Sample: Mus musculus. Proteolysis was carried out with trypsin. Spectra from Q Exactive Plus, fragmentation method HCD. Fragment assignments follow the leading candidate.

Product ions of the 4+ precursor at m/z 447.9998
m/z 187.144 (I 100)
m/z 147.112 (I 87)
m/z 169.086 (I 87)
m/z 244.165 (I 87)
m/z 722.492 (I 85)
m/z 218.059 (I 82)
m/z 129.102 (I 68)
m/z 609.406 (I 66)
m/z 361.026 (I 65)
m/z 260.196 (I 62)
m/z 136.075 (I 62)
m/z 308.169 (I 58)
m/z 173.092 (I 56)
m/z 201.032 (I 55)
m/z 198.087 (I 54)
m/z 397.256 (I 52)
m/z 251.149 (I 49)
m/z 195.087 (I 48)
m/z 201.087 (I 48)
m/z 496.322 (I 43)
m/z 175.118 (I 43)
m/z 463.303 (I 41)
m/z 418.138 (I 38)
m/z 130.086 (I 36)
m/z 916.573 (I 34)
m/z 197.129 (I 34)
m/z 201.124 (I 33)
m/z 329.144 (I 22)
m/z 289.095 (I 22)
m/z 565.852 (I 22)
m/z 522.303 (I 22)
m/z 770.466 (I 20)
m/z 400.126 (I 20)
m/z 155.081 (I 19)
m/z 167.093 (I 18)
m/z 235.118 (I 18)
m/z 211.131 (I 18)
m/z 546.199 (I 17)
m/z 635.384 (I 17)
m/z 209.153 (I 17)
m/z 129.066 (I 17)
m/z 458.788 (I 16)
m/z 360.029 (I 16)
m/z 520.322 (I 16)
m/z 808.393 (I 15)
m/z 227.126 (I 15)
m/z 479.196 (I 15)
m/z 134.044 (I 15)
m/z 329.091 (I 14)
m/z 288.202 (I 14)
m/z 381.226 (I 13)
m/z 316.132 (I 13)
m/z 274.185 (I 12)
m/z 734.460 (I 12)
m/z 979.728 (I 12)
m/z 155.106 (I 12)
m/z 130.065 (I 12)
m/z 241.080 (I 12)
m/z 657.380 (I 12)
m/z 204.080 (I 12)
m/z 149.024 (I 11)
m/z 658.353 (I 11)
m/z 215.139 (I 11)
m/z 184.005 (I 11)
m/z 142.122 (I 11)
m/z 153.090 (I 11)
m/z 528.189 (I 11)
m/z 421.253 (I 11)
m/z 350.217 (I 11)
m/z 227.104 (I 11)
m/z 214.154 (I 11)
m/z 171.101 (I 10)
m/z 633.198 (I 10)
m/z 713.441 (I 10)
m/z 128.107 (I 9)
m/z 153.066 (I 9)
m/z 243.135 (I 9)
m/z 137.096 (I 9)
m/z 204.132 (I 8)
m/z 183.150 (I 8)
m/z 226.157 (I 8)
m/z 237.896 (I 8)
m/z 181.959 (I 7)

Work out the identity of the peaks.
y1 +K at 147.112, y2 +L at 260.196, y3 +H at 397.256, y4 +V at 496.322, y5 +L at 609.406, y6 +L at 722.492, y8 +GH at 916.573, y8(2+) at 458.788, y10(2+) +TL at 565.852, b2 +GC[+57.0215] at 218.059, b3 +A at 289.095, b4 +E at 418.138, b5 +Q at 546.199, y1-H2O at 129.102, y1-NH3 at 130.086, b4-H2O at 400.126, b5-H2O at 528.189, LGH internal at 308.169, AEQ internal at 329.144, LVH internal at 350.217, LGHL internal at 421.253, HLLV internal at 463.303

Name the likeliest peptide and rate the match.
GC[+57.0215]AEQLTLGHLLVHLK
How sure: high, 99%

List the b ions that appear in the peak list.
b2, b3, b4 and b5.

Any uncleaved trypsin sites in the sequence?
No missed cleavages.

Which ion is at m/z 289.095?
The peak at m/z 289.095 belongs to b3, i.e. the first 3 residues (GCA), charge 1+.

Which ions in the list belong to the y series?
y1, y2, y3, y4, y5, y6, y8 and y10.